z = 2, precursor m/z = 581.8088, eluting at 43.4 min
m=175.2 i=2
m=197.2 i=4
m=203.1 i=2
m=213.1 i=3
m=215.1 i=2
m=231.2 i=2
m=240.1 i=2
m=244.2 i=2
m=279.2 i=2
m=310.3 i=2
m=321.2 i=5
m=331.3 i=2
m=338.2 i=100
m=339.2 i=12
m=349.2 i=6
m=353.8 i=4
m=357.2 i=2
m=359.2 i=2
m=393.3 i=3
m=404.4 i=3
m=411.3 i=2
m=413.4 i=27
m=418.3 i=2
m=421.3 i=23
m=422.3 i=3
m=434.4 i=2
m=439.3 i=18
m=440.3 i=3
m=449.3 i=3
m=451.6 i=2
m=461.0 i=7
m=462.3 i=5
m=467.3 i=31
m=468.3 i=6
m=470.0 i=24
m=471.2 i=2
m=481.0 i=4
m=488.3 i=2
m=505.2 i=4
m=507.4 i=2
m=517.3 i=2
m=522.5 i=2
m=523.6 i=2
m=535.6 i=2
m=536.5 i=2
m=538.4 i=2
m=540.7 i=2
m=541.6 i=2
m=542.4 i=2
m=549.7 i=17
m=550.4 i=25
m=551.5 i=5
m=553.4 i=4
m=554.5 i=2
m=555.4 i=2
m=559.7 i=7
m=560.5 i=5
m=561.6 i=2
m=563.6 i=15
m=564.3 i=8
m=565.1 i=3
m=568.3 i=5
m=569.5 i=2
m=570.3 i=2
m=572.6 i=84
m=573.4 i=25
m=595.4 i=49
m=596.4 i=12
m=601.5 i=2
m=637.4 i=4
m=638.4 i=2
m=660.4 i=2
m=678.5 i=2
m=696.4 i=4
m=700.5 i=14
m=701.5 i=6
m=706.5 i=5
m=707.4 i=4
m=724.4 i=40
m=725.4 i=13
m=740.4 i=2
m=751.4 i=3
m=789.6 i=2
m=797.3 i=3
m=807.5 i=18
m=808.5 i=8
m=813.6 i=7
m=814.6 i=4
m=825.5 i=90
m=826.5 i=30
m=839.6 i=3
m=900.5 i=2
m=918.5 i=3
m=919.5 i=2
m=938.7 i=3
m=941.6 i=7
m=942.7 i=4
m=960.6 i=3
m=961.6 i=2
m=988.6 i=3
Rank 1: (pyro)-QLLTEKEYR
Estimated confidence: 0.99
Next best: none close
Modified residues: cyclisation to pyroglutamate on the N-terminus | Elemental formula: C52H83N13O17 | Theoretical neutral mass: 1161.6030 Da | Intensity explained: 65% | Bond coverage: 5 of 8 | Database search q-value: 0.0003 | Observed mass: 1161.603 Da | Residues the ladder does not order: Q1-L2, L3-T4, E7-Y8
Marked peaks:
m/z 175.2: y1
m/z 467.3: y3
m/z 595.4: y4
m/z 724.4: y5
m/z 470.0: y7++
m/z 439.3: b4
m/z 568.3: b5
m/z 696.4: b6
m/z 988.6: b8
m/z 449.3: y3-H2O
m/z 706.5: y5-H2O
m/z 421.3: b4-H2O
m/z 550.4: b5-H2O
m/z 197.2: a2
m/z 960.6: a8
m/z 338.2: y2 or b3
m/z 413.4: y6++ or b7++
m/z 807.5: b7-H2O or y6-H2O
m/z 825.5: y6 or b7
m/z 572.6: precursor-H2O++
m/z 440.3: b4 13C
m/z 468.3: y3 13C
m/z 596.4: y4 13C
m/z 725.4: y5 13C

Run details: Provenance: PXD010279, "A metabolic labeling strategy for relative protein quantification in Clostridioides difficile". The biological source of the sample is Clostridioides difficile 630. The sample: strain: 630Δerm; material: cells; extract: cytosolic protein fraction; medium: brain heart infusion (BHI) complex medium; time: late exponential phase; internal standard: 15N-labelled cells grown on 15N-CDCM. The proteins underwent trypsin digestion. Acquired on LTQ Orbitrap Velos with CID. MS2 resolution: low (0.5 m/z tolerance).